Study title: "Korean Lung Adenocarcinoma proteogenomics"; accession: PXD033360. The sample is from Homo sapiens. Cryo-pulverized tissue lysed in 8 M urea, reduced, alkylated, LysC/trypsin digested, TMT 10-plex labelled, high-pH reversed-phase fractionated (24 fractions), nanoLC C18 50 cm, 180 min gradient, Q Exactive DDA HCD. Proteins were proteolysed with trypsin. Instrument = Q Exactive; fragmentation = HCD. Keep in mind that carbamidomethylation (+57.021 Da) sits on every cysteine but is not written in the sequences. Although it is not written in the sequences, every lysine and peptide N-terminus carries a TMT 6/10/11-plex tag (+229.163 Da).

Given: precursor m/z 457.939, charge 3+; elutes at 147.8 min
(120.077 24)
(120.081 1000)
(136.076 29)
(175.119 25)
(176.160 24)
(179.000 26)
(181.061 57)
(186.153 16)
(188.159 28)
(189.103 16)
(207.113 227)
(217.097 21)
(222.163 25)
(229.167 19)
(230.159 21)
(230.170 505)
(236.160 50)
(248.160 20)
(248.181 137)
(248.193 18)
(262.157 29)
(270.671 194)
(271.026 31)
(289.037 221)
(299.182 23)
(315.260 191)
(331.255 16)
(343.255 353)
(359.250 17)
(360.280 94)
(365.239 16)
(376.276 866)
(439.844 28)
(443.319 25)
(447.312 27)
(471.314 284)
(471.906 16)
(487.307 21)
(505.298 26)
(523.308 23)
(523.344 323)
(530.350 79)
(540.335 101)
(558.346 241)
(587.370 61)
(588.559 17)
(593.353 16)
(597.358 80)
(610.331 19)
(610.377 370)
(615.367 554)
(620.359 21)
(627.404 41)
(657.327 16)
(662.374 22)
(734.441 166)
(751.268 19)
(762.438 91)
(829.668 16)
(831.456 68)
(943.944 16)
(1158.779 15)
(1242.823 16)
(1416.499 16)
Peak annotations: 120.08 F immonium, 376.28 y1, 615.37 b4, 230.17 cleaved tag, 610.38 y3, 343.26 b1, 523.34 y2, 471.31 b2, 558.35 b3, 315.26 a1, 734.44 a5, 540.34 b3-H2O, 762.44 b5, 597.36 b4-H2O, 530.35 a3, 831.46 b6-H2O, 587.37 a4, 443.32 a2, 359.25 y1-NH3, 593.35 y3-NH3
First choice: IQSGFSFK
Estimated confidence: firm
Molecular formula: C59[13C]8H104N12[15N]2O16
Backbone bonds with an ion: 7 of 7
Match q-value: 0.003
Protein: Regulator of microtubule dynamics protein 3 (RMDN3, Q96TC7)
Organism: Homo sapiens
Observed mass: 1370.795 Da
Residues the ladder does not order: none